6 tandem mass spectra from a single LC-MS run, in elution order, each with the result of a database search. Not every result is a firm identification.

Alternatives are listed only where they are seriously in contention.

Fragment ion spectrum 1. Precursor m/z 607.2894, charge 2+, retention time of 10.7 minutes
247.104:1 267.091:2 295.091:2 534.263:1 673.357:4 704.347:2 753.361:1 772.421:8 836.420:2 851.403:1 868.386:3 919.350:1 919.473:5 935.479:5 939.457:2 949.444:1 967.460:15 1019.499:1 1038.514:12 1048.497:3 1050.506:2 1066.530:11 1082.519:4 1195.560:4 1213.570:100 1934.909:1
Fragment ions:
y6	704.347
b6	753.361
b7	868.386
y8	919.473
a8	939.457
b8-18	949.444
b8	967.460
b9	1066.530
Candidate sequences:
#1 MYSKKDDVVE: near certain
Modifications: none | Calculated monoisotopic mass: 1212.5696 Da | Precursor neutral mass: 1212.564 Da | Termini: one end was not made by the enzyme

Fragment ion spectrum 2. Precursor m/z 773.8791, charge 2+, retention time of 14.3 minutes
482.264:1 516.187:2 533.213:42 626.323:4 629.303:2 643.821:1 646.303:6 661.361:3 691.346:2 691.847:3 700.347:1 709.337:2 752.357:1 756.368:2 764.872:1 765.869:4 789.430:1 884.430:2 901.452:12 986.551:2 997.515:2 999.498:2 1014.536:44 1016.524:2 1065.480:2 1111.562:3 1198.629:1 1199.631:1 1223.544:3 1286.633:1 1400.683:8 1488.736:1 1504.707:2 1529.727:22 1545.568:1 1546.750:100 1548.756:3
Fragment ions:
b4	482.264
y5-17	516.187
y5	533.213
b6	626.323
y6	646.303
b13-18^2+	691.346
b13-17^2+	691.847
b13^2+	700.347
b7-17	756.368
precursor-18^2+	764.872
b8-17	884.430
b8	901.452
b9-17	997.515
b9	1014.536
y10	1065.480
b11	1198.629
b11 iso1	1199.631
precursor	1546.750
Candidate sequences:
#1 [Delta:H(2)C(2)]-AQQKGSFQLPSSNE: long shot
Precursor neutral mass: 1545.744 Da

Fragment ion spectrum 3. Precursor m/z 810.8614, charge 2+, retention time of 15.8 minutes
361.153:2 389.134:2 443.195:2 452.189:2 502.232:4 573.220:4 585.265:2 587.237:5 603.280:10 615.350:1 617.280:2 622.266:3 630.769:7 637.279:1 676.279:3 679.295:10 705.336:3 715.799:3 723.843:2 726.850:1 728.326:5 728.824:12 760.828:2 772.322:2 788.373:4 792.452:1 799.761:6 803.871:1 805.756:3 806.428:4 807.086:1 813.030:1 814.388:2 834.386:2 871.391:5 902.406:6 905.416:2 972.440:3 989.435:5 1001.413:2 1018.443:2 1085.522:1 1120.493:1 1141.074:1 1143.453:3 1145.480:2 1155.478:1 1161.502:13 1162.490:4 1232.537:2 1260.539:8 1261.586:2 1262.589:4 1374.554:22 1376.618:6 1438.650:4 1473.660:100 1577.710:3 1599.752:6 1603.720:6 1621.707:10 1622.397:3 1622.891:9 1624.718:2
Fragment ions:
a3	361.153
b4	502.232
b5-18	585.265
b5	603.280
b8	902.406
b9	989.435
y10-17	1001.413
y10	1018.443
b12	1260.539
b14	1473.660
Candidate sequences:
#1 [Acetyl]-MSQLTGQNSGDVNVE: likely
Precursor neutral mass: 1619.708 Da

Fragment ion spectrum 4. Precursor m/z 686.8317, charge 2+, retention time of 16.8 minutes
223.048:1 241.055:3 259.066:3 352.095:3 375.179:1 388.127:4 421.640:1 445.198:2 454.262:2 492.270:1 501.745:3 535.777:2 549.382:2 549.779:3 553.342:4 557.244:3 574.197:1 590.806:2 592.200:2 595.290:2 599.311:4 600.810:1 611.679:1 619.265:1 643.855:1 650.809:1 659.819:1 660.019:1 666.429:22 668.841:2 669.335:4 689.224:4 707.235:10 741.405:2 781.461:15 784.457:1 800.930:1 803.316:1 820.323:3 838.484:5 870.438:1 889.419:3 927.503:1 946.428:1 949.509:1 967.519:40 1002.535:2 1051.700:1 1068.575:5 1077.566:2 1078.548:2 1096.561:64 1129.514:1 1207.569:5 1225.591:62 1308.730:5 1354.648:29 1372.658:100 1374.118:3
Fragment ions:
b5	553.342
y5-18	574.197
y5	592.200
b6	666.429
y6-18	689.224
y6	707.235
b7	781.461
y7	820.323
b8	838.484
b9-18	949.509
b9	967.519
b10-18	1078.548
b10	1096.561
y10-17	1129.514
b11	1225.591
precursor	1372.658
Candidate sequences:
#1 [Delta:H(2)C(2)]-LSARVLDGEEEE: likely
Precursor neutral mass: 1371.649 Da

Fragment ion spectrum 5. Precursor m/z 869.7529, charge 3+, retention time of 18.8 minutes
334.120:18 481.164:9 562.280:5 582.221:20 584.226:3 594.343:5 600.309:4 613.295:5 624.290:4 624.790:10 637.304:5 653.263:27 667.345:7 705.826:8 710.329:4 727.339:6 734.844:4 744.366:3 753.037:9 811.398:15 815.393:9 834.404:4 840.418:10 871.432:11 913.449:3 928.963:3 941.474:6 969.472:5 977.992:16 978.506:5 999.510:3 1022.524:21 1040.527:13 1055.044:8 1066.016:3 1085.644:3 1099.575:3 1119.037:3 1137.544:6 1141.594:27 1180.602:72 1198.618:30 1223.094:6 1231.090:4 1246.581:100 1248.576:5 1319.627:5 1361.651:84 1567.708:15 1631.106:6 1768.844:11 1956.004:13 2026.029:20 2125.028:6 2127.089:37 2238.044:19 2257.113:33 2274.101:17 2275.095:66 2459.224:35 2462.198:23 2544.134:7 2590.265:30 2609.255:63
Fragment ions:
int. M[Oxidation]W	334.120
y4	582.221
b5	613.295
y5	653.263
b6	727.339
b7	840.418
b16-17^2+	871.432
b8	941.474
b18-17^2+	969.472
b18^2+	977.992
b9-18	1022.524
b9	1040.527
b20-18^2+	1055.044
y20^2+	1119.037
b21^2+	1137.544
b10	1141.594
b11-18	1180.602
b11	1198.618
y11	1246.581
b12	1361.651
y14	1567.708
b19	2026.029
b20	2127.089
b21-17	2257.113
b21	2274.101
Candidate sequences:
#1 [Acetyl]-TQVNQNITVTGYPGDKPVATM[Oxidation]WE: toss-up
Precursor neutral mass: 2606.237 Da

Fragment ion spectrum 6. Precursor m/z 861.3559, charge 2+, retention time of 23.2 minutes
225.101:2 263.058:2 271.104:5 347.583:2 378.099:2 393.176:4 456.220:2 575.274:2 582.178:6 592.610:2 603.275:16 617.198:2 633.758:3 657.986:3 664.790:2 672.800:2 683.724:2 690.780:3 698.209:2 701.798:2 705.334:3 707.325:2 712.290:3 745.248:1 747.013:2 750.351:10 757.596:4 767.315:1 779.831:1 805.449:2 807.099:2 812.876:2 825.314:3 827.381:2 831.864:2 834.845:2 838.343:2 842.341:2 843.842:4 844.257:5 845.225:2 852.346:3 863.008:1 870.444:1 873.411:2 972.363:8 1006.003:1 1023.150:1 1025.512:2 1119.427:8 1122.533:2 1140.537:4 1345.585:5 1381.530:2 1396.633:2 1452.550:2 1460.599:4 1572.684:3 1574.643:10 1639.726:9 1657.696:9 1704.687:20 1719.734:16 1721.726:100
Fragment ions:
int. M[Oxidation]DD	378.099
y5	582.178
b5	603.275
y10^2+	633.758
b11^2+	672.800
y11^2+	690.780
b6	750.351
y7	844.257
precursor-18^2+	852.346
y8	972.363
b8	1025.512
y9	1119.427
b9-18	1122.533
b9	1140.537
b13	1574.643
Candidate sequences:
#1 [Acetyl]-IDANFFKFDGM[Oxidation]DDE: very likely
Modifications: acetylation on the N-terminus and oxidation on M11 | Calculated monoisotopic mass: 1720.6927 Da | Precursor neutral mass: 1720.697 Da

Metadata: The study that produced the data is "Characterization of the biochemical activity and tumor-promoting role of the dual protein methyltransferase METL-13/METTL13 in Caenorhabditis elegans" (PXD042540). organism=Caenorhabditis elegans. The study tests whether the C. elegans METTL13 ortholog METL-13 methylates elongation factor EEF-1A at the N-terminal G2 and at K55, as the human enzyme does. EEF-1A was enriched from wild-type and metl-13(tm6870) mutant worm extracts, and its methylation was measured by LC-MS/MS. Proteolysis was carried out with Glu-C.